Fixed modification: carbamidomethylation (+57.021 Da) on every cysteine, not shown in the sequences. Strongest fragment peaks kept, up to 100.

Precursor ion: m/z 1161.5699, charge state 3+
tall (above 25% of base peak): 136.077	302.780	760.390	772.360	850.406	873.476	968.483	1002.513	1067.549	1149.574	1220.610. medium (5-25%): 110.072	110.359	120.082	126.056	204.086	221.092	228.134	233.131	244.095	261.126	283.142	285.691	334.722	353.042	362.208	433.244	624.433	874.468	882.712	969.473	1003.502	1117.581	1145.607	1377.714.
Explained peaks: 760.390: y7, 873.476: y8, 772.360: b7, 1067.549: b10, 136.077: imm. Y, 850.406: b15(2+), 1149.574: y10, 1220.610: y11, 968.483: b9, 1002.513: y9, 433.244: y4, 120.082: imm. F, 261.126: int(M[Oxidation]L), 244.095: int(EN), 362.208: y3, 233.131: int(M[Oxidation]L-CO), 228.134: int(GVA), 221.092: int(YG)
Best candidate: SAIRDDNPVVM[Oxidation]LENELMYGVAFELPTEAQSK
Match confidence: fairly high
Runners-up: SAIRDDNPVVMLENELM[Oxidation]YGVAFELPTEAQSK (very low)
The site of the modification is ambiguous.
PTMs: oxidation on M11
Formula: C151H240N38O52S2
Error: +3.8 ppm
Share of listed intensity explained: 66%
Bonds covered: 11 of 30
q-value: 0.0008
Protein: Pyruvate dehydrogenase E1 component subunit beta, mitochondrial (Pdhb, P49432)
Position in protein: 189-219
Taxon: Rattus norvegicus
Precursor neutral mass: 3481.688 Da
Residues the ladder does not order: S1-N7, P8-V9, M11-E15, L16-V20, P25-E27, Q29-K31

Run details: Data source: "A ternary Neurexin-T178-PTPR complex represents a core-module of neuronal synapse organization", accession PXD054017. Organisms in this study: Mus musculus and Rattus norvegicus. Proteolysis was carried out with trypsin. Peptides were fragmented with HCD.